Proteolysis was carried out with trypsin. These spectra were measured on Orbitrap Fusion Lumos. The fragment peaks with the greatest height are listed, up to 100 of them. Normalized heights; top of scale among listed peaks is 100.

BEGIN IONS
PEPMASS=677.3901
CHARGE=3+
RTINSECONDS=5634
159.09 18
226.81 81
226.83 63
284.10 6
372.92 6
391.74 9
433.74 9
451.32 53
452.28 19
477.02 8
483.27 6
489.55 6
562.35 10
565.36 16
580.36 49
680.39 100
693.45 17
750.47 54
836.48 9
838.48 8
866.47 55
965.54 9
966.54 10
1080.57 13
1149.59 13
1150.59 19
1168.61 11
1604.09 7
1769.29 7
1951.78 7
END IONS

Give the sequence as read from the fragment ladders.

At charge 3+, a precursor m/z of 677.3901 gives a neutral mass of 2029.148 Da.

Here is the y series, read from the C-terminus and starting from water plus a proton (19.018):
y1 451.32: +432.30 = K(+304.21)
y2 580.36: +129.04 = E
y3 693.45: +113.09 = L/I
y4 750.47: +57.02 = G
Delta mass, final y ion to intact peptide (MH+): 1279.69 = an unread stretch

Beginning at a proton (1.007), read the b ions from the N-terminus:
b1 452.28: +451.27 = F with the terminal +304.21
b2 565.36: +113.08 = L/I
b3 680.39: +115.03 = D
b4 866.47: +186.08 = W
b5 965.54: +99.07 = V
b6 1080.57: +115.03 = D

Given the precursor mass, the b ion at 1080.57 and the y ion at 750.47 break bonds that are 200.12 apart: possibly L/I + S, or T + V

Result: [+304.2071]-FLDWVD<200.12>GLEK[+304.2071], incomplete where a mass is shown. L is written for L/I.

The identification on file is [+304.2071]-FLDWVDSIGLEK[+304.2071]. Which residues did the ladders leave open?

Gap 200.12 -> SI (200.116)
Whole peptide: calculated 2029.138 Da, measured 2029.148.

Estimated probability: 90%
Labelled peaks:
y1: 451.32
y2: 580.36
y3: 693.45
y4: 750.47
b1: 452.28
b2: 565.36
b3: 680.39
b4: 866.47
b5: 965.54
b6: 1080.57
y2-H2O: 562.35
b7-H2O: 1149.59
a4: 838.48
imm. W: 159.09
b5 isotope: 966.54